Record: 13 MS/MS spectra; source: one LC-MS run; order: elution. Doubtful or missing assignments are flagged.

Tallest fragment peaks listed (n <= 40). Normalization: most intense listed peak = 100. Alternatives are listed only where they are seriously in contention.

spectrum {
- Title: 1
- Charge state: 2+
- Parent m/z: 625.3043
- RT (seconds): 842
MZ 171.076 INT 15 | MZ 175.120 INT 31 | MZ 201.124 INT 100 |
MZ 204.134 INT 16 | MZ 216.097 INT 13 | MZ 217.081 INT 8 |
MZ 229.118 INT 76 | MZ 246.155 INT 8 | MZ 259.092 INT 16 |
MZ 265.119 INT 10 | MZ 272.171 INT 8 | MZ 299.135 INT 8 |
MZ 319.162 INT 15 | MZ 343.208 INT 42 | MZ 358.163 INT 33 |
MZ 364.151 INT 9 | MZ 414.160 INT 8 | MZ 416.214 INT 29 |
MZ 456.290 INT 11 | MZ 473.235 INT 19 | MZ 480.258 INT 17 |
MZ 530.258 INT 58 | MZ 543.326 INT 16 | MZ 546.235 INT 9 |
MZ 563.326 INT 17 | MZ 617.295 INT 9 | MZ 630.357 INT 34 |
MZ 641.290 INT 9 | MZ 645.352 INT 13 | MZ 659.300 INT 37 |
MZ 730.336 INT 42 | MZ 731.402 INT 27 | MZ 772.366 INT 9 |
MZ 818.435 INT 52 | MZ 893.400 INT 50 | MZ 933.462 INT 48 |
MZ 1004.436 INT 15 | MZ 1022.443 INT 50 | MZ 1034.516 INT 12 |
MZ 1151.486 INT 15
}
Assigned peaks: nothing assigned
Candidate sequences: unassigned
Precursor neutral mass: 1248.594 Da

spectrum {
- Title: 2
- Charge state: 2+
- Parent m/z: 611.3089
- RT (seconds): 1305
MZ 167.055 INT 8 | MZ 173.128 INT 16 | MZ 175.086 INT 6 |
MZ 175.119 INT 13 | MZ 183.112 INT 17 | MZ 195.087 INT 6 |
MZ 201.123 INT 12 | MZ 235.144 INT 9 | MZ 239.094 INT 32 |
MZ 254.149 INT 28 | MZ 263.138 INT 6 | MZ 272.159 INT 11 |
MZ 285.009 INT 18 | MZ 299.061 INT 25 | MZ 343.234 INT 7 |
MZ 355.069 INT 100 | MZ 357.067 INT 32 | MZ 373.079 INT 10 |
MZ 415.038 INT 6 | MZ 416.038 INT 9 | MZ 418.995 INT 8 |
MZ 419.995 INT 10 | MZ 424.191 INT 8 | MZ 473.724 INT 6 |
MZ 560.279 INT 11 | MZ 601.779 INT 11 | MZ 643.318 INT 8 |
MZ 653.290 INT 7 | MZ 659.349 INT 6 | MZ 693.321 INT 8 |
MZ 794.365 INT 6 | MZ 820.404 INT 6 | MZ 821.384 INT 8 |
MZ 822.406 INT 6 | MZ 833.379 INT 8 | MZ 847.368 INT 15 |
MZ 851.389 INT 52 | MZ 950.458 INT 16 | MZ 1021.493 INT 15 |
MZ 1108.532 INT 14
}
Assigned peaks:
693.321	y(5)
794.365	y(6)
851.389	y(7)
950.458	y(8)
1021.493	y(9)
1108.532	y(10)
201.123	b(2)
272.159	b(3)
833.379	y(7)-H2O
183.112	b(2)-H2O
254.149	b(3)-H2O
173.128	a(2)
Candidate sequences:
1) LSAVGTW(+15.99)ENTK - 70%
Precursor neutral mass: 1220.603 Da

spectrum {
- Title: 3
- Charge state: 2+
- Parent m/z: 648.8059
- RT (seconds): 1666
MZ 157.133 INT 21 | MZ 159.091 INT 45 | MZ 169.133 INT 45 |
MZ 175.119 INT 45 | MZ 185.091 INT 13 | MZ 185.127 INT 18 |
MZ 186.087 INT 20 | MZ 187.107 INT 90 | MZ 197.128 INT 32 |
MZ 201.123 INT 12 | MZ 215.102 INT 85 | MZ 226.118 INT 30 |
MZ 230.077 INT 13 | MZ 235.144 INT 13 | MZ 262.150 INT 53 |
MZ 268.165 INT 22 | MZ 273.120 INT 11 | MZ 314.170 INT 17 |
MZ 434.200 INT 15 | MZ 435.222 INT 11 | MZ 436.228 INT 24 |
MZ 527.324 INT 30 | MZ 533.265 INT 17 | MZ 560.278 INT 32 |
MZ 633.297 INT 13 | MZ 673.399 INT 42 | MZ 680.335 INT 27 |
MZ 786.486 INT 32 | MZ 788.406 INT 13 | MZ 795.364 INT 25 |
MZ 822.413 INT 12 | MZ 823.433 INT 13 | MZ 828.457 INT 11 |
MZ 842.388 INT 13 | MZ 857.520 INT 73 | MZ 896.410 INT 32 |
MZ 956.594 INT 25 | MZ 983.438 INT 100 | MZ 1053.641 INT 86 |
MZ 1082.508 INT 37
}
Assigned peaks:
175.119	y(1)
262.150	y(2)
434.200	y(4)
533.265	y(5)
680.335	y(6)
795.364	y(7)
896.410	y(8)
983.438	y(9)
1082.508	y(10)
215.102	b(2)
314.170	b(3)
187.107	a(2)
Candidate sequences:
1) DVVSTDFVGDSR - 99%
Precursor neutral mass: 1295.597 Da
Residues whose order the peaks leave open: D1-V2, G9-D10

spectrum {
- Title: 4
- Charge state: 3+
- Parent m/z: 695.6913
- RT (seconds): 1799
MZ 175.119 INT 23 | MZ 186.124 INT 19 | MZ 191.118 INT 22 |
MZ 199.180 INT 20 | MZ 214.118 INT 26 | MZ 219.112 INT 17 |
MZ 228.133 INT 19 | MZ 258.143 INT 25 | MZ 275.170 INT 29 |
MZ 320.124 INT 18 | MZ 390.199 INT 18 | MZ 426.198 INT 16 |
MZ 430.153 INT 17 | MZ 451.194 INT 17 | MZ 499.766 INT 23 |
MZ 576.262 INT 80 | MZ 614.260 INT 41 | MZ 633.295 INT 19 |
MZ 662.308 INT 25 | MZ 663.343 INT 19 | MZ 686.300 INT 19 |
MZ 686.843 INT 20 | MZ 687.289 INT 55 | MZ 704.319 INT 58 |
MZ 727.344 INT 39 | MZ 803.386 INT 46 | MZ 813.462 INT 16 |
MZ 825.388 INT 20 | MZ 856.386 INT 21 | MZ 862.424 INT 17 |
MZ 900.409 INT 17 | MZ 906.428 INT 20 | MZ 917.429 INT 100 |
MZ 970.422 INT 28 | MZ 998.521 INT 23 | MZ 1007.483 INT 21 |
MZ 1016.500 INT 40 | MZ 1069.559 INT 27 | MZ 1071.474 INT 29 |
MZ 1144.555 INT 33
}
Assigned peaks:
275.170	y(2)
390.199	y(3)
576.262	y(5)
704.319	y(6)
803.386	y(7)
917.429	y(8)
1016.500	y(9)
1144.555	y(11)
998.521	b(11)
1069.559	b(12)
258.143	y(2)-NH3
687.289	y(6)-NH3
900.409	y(8)-NH3
426.198	b(5)-NH3
186.124	VN-CO internal
214.118	VN internal
228.133	NL internal
430.153	QGED internal
Candidate sequences:
1) AGISNLTGVQGAVNVQGEDQK - 75%
Precursor neutral mass: 2084.052 Da

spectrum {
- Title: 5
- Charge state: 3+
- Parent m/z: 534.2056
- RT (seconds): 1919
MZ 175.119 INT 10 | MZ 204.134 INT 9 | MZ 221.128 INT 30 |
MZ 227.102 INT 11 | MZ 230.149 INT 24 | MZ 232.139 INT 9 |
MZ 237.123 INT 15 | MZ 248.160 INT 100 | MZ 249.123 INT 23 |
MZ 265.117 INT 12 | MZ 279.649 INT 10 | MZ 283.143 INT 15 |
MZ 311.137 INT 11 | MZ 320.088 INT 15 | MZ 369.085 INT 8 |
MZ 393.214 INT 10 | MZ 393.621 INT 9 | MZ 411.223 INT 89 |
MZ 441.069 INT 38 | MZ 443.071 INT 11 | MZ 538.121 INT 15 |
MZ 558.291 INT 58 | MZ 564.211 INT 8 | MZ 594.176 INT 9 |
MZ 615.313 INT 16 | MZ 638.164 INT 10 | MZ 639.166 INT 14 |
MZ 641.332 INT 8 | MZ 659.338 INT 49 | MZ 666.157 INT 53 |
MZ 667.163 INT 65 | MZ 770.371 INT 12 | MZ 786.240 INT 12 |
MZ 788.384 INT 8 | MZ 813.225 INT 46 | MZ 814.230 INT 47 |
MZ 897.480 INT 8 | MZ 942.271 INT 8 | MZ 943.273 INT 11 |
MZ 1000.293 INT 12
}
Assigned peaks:
248.160	y(2)
411.223	y(3)
558.291	y(4)
279.649	y(4)++
659.338	y(5)
788.384	y(6)
666.157	b(6)
813.225	b(7)
942.271	b(8)
230.149	y(2)-H2O
393.214	y(3)-H2O
641.332	y(5)-H2O
770.371	y(6)-H2O
638.164	a(6)
221.128	TF-CO internal
227.102	PE internal
237.123	YT-CO internal
249.123	TF internal
265.117	YT internal
283.143	FY-CO internal
311.137	FY internal
814.230	b(7) 13C
Candidate sequences:
1) AAEDPEFETFYTK, carrying an iron(III) ion in place of three protons (+52.911 Da) at an undetermined site - 90%
Precursor neutral mass: 1599.595 Da

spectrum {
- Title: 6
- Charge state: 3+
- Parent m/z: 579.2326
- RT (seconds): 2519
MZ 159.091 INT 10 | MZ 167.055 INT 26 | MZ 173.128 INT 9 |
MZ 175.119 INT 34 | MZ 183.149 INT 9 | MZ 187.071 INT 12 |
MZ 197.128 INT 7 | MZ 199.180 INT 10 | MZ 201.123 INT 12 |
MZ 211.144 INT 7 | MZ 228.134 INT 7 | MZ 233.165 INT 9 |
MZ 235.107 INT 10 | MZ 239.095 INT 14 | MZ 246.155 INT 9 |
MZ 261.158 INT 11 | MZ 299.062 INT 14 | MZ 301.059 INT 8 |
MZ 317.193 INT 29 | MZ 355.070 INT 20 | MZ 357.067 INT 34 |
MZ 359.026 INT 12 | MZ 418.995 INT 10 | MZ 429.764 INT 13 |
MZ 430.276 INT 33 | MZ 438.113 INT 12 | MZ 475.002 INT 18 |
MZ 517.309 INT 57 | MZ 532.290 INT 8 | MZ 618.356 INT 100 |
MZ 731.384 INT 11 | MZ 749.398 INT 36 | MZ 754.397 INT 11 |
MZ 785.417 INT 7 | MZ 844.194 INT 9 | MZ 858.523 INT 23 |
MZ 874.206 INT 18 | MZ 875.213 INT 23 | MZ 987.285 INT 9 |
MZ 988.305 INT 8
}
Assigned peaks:
175.119	y(1)
246.155	y(2)
317.193	y(3)
430.276	y(4)
517.309	y(5)
618.356	y(6)
749.398	y(7)
874.206	b(8)
987.285	b(9)
731.384	y(7)-H2O
359.026	a(3)
173.128	SL-CO internal
201.123	SL internal
Candidate sequences:
1) GM(+15.99)ESGIDDIMTSLAAR with an iron(III) ion in place of three protons (+52.911 Da) (unlocalised) - 90%
Precursor neutral mass: 1734.676 Da

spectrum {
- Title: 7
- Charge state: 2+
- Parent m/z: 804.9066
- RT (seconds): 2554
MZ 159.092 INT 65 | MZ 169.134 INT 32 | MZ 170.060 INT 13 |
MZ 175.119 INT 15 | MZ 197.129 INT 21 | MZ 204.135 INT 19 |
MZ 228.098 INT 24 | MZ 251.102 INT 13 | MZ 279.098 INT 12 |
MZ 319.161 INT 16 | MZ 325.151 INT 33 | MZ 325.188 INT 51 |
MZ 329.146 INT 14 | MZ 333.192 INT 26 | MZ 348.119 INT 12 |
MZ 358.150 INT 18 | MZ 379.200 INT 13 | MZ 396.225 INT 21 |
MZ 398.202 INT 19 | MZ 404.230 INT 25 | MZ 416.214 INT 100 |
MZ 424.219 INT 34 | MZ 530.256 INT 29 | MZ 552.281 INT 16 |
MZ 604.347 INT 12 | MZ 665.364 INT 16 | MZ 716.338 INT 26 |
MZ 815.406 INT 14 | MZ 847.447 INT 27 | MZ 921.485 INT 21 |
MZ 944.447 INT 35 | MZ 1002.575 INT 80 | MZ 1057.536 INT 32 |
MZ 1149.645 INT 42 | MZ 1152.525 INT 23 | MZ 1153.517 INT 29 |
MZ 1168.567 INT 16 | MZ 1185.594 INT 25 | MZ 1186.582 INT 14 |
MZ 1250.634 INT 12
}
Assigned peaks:
175.119	y(1)
921.485	y(8)
1250.634	y(11)
Candidate sequences:
1) LPM(+15.99)SEIAATINEFR via the M+1 peak - 40%
Precursor neutral mass: 1607.799 Da (M+1 peak)

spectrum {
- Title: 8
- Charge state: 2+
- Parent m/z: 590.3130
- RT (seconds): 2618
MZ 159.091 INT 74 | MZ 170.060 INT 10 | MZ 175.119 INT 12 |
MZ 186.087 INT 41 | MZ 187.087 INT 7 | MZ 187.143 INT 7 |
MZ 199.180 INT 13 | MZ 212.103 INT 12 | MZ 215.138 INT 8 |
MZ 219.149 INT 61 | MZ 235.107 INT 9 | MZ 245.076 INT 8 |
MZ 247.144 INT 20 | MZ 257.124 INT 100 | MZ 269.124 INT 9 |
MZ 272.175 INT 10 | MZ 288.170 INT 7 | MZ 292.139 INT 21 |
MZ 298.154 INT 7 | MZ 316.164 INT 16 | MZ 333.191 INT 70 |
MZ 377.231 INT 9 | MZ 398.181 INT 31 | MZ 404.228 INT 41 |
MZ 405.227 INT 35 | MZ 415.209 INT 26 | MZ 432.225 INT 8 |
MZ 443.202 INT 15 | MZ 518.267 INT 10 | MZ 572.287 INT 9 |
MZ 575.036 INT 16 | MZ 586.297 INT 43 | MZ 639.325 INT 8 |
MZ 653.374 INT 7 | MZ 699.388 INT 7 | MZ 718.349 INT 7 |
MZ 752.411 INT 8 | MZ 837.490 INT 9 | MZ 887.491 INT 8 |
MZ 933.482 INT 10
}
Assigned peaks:
432.225	y(3)
586.297	y(5)
699.388	y(6)
933.482	y(8)
247.144	b(2)
316.164	b(3)-H2O
219.149	a(2)
Candidate sequences:
1) FVSFLPGHIY - 80%
Precursor neutral mass: 1178.611 Da

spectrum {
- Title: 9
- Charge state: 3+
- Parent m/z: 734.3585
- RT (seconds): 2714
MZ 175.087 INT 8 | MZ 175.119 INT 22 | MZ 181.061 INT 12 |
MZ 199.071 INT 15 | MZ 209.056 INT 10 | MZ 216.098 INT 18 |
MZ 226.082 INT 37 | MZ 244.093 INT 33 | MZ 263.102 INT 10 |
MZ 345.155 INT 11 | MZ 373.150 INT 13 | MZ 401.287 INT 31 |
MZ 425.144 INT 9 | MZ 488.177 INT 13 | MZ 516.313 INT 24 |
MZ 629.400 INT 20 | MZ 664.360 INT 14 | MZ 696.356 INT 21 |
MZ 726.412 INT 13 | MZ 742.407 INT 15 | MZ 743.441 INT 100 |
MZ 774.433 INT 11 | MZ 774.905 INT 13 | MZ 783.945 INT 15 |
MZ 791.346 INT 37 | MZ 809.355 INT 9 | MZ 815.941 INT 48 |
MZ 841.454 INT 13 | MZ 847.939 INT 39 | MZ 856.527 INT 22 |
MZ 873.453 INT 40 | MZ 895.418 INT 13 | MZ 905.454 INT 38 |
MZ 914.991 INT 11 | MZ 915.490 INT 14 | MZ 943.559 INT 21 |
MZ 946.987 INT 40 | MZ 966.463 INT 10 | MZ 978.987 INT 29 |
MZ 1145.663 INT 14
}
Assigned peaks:
175.119	y(1)
696.356	y(12)++
847.939	y(14)++
905.454	y(15)++
978.987	y(16)++
244.093	b(2)
809.355	b(6)
742.407	y(6)-NH3
664.360	y(12)-CH4SO++
815.941	y(14)-CH4SO++
873.453	y(15)-CH4SO++
946.987	y(16)-CH4SO++
226.082	b(2)-H2O
373.150	b(3)-H2O
488.177	b(4)-H2O
791.346	b(6)-H2O
216.098	a(2)
Candidate sequences:
1) ENFDFRPGMM(+15.99)SIDLDLKR via the M+1 peak - 45%
2) ENFDFRPGM(+15.99)MSIDLDLKR via the M+1 peak - 35%
3) ENFDFRP(+15.99)GMMSIDLDLKR via the M+1 peak - 10%
The peaks do not settle the modification site.
Precursor neutral mass: 2200.054 Da (M+1 peak)

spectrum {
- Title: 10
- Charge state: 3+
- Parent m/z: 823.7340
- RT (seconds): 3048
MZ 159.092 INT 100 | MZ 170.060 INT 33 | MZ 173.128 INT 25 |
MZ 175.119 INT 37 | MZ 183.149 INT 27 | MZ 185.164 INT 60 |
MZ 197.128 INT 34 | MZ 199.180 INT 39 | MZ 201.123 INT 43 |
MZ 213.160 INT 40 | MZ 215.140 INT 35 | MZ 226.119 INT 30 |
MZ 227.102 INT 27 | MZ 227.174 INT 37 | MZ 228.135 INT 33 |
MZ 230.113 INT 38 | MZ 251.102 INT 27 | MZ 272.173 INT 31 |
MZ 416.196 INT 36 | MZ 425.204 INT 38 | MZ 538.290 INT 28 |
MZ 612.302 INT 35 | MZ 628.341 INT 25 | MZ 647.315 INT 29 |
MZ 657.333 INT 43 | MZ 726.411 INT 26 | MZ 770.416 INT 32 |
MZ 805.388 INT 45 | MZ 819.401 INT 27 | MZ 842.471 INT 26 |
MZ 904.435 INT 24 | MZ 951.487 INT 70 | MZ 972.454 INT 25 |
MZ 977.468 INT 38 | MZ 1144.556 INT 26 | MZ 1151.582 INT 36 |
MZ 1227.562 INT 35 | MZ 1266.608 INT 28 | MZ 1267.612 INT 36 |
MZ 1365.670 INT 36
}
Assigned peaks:
425.204	y(3)
538.290	y(4)
951.487	y(7)
1151.582	y(9)
1266.608	y(10)
1365.670	y(11)
201.123	b(2)
612.302	b(6)
972.454	b(9)-H2O
173.128	a(2)
159.092	imm(W)
1267.612	y(10) 13C
Candidate sequences:
1) LSDPAQYQSIVDAEWNIIYDK via the M+1 peak - 75%
2) LSDPAQYQ(+0.98)SIVDAEWNIIYDK - 15%
Either deamidation, or the instrument picked a heavier isotope.
Precursor neutral mass: 2468.180 Da (M+1 peak)

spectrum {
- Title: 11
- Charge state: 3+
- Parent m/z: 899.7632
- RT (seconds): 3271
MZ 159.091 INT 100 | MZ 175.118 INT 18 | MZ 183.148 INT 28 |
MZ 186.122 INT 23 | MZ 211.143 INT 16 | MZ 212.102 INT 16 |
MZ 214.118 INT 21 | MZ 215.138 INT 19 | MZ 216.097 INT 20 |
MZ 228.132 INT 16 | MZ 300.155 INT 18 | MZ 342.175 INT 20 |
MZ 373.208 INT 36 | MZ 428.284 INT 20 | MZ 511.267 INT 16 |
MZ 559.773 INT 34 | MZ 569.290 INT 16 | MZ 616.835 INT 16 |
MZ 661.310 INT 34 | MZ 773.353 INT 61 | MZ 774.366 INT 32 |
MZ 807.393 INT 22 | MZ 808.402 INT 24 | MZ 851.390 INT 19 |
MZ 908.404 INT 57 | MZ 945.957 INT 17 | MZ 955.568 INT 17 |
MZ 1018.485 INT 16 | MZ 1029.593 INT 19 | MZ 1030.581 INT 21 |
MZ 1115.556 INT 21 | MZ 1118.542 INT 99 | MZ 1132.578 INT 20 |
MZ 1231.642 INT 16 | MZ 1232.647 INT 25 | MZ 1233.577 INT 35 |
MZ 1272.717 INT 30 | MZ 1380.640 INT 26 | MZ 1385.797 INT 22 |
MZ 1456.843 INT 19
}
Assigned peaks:
661.310	y(7)
851.390	y(8)
908.404	y(9)
1118.542	y(11)
559.773	y(11)++
1233.577	y(12)
1380.640	y(13)
945.957	y(18)++
215.138	b(2)
373.208	b(4)
807.393	b(8)
1018.485	b(11)
569.290	b(6)-H2O
183.148	PL-CO internal
211.143	PL internal
212.102	PGG internal
228.132	GGL internal
511.267	PGGLW internal
159.091	imm(W)
Candidate sequences:
1) LTGTDVGYPGGLWFDPLGW(+3.99)GSGSPEK - 40%
Precursor neutral mass: 2696.268 Da

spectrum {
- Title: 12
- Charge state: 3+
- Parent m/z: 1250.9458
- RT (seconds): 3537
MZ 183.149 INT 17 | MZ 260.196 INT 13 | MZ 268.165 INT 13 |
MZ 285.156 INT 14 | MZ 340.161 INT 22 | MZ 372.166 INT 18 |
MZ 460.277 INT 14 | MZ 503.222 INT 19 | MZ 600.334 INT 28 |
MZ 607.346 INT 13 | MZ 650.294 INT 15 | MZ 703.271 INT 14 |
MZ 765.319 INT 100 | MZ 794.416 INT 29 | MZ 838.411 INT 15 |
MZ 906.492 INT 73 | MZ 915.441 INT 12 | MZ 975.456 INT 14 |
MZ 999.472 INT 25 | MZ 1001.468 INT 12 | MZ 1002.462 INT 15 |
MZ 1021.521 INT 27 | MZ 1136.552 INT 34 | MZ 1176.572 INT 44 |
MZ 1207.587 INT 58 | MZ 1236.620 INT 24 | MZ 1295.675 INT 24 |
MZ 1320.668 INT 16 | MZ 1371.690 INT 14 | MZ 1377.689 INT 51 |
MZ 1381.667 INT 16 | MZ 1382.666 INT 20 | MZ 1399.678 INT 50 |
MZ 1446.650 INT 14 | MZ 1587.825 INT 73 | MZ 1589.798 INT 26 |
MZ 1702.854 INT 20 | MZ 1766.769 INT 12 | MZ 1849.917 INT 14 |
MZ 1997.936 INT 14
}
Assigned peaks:
260.196	y(2)
460.277	y(4)
607.346	y(5)
906.492	y(8)
1021.521	y(9)
1136.552	y(10)
1207.587	y(11)
1320.668	y(12)
1377.689	y(13)
1587.825	y(15)
794.416	y(15)++
1702.854	y(16)
1849.917	y(17)
1176.572	y(22)++
285.156	b(3)
1236.620	b(13)
1399.678	b(14)
1381.667	b(14)-H2O
1382.666	b(14)-NH3
1371.690	a(14)
268.165	GLP internal
340.161	PGGQ internal
503.222	PGGQY internal
650.294	PGGQYF internal
Candidate sequences:
1) INGLPGVGEGN(+0.98)NLYPGGQYFDPLGLADDPTTFAELK - 30%
2) INGLPGVGEGNN(+0.98)LYPGGQYFDPLGLADDPTTFAELK - 20%
3) IN(+0.98)GLPGVGEGNNLYPGGQYFDPLGLADDPTTFAELK - 15%
The peaks do not settle the modification site.
Precursor neutral mass: 3749.816 Da

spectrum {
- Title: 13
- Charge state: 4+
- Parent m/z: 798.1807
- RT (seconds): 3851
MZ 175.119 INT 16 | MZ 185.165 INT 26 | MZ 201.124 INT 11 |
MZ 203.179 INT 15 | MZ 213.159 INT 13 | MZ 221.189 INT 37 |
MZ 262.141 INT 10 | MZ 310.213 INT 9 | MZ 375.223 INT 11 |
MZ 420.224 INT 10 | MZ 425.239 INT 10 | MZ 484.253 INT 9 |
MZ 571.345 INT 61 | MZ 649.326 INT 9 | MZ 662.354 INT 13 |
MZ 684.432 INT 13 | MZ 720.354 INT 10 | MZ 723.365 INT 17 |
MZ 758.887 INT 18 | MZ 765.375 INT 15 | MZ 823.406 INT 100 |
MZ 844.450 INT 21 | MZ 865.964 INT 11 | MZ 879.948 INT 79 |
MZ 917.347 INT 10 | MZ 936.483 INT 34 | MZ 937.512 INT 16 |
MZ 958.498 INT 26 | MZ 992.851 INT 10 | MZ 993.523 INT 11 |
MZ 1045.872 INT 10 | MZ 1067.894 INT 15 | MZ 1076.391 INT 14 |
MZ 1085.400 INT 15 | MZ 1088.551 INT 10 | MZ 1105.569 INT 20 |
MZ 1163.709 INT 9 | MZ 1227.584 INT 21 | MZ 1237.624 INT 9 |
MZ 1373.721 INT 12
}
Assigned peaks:
262.141	y(2)
375.223	y(3)
571.345	y(5)
684.432	y(6)
844.450	y(7)
958.498	y(8)
1105.569	y(9)
992.851	y(26)+++
213.159	b(2)
310.213	b(3)
1088.551	y(9)-NH3
185.165	a(2)
425.239	PVLD internal
Candidate sequences:
1) LVPPLTITEQELDHAAEILFNC(+57.02)LPVLDK via the M+1 peak - 90%
Precursor neutral mass: 3188.694 Da (M+1 peak)
Residues whose order the peaks leave open: L1-V2, P4-L19, P24-V25, D27-K28

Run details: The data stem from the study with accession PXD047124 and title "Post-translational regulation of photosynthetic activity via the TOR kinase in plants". Taxonomy: Nicotiana benthamiana. Conditions of this sample: material: leaf; treatment: biotin labelling; time: 2 h; extract: streptavidin enrichment of biotinylated proteins. For digestion, trypsin was used. Fragment spectra were generated by HCD and measured on Q Exactive.